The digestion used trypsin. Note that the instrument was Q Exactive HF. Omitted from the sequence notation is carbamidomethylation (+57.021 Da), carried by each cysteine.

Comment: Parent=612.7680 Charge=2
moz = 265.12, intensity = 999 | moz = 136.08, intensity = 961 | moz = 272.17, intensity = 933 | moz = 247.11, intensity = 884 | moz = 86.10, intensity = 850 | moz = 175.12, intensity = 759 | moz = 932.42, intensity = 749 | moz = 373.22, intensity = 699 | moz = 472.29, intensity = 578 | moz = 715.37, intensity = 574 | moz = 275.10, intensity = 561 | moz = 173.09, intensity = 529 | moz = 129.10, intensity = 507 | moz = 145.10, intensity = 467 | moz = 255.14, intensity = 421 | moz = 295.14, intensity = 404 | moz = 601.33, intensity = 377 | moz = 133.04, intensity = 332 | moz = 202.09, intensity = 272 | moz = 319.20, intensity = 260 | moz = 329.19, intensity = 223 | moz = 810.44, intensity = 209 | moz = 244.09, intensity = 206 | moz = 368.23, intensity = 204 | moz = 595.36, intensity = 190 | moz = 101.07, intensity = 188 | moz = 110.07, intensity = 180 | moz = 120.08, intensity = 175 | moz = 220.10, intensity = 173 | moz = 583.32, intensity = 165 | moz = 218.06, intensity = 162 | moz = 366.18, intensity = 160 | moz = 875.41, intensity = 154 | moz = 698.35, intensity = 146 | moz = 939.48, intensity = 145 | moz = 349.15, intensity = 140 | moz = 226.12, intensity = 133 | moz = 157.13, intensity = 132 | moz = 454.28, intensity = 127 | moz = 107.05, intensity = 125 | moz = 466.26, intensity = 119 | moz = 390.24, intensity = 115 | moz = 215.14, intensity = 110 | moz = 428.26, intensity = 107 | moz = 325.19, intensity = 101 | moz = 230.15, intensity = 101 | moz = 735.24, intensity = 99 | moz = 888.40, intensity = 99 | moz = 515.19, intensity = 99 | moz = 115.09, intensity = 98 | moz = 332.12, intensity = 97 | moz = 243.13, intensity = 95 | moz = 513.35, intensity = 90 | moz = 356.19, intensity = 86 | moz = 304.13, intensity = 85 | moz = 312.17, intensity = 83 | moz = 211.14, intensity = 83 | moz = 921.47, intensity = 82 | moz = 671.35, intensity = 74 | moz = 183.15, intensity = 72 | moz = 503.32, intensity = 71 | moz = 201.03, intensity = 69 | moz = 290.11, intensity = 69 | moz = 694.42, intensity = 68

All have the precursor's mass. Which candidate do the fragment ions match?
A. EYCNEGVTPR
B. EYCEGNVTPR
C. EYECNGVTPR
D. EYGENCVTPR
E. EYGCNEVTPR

E

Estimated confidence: 99%
Fragment assignments:
* 133.04 = immonium C(cam)
* 136.08 = immonium Y
* 175.12 = y(1)
* 218.06 = internal GC
* 244.09 = internal NE
* 255.14 = y(2)-NH3
* 265.12 = a(2)
* 272.17 = y(2)
* 275.10 = b(2)-H2O
* 332.12 = b(3)-H2O
* 356.19 = y(3)-NH3
* 373.22 = y(3)
* 454.28 = y(4)-H2O
* 472.29 = y(4)
* 583.32 = y(5)-H2O
* 601.33 = y(5)
* 698.35 = y(6)-NH3
* 715.37 = y(6)
* 735.24 = b(6)-H2O
* 875.41 = y(7)
* 932.42 = y(8)